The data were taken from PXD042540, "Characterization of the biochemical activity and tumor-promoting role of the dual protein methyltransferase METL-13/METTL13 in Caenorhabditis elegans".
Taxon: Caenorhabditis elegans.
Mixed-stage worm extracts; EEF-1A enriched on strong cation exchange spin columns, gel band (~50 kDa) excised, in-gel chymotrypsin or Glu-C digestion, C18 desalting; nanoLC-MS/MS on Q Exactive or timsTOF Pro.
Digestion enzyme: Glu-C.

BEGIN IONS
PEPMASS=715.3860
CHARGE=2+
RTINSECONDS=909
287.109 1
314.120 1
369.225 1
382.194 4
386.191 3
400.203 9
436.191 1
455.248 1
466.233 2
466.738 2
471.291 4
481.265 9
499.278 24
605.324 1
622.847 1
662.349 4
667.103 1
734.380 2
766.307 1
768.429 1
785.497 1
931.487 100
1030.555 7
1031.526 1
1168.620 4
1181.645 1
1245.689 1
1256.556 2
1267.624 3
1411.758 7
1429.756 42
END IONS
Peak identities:
y_5: 605.324
y_6 +G: 662.349
y_9 +PTA: 931.487
y_10 +V: 1030.555
y_12^2 +TL: 622.847
b_8: 768.429
ID: ANTLVPTAGSRLTE (0.90)
Elemental formula: C60H104N18O22
Error: +0.1 ppm
Bonds covered: 5 of 13
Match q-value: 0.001
Neutral mass: 1428.757 Da
Order taken from the database: A1-N2, T3-L4, P6-A8, S10-E14